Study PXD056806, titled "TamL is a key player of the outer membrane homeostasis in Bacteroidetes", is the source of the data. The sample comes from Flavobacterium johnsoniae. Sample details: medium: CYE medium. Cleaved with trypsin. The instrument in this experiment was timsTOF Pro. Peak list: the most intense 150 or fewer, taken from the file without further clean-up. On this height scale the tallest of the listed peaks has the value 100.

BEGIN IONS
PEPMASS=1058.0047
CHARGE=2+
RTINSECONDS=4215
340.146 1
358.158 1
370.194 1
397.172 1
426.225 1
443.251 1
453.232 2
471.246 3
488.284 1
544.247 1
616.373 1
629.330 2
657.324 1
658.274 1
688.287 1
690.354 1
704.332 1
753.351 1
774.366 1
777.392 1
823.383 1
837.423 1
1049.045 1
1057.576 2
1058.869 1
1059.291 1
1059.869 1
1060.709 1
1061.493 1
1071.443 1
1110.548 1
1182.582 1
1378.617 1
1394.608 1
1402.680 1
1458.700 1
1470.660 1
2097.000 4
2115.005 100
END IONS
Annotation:
488.284	y(4)
616.373	y(5)
1110.548	y(9)
1458.700	y(13)
358.158	b(3)
471.246	b(4)
657.324	b(5)
340.146	b(3)-H2O
453.232	b(4)-H2O
753.351	b(7)-H2O
1394.608	b(12)-H2O
443.251	a(4)
629.330	a(5)
2115.005	precursor
Top hit: ELDLWGGYAYDESKDVVR - 0.60
Neutral mass: 2113.995 Da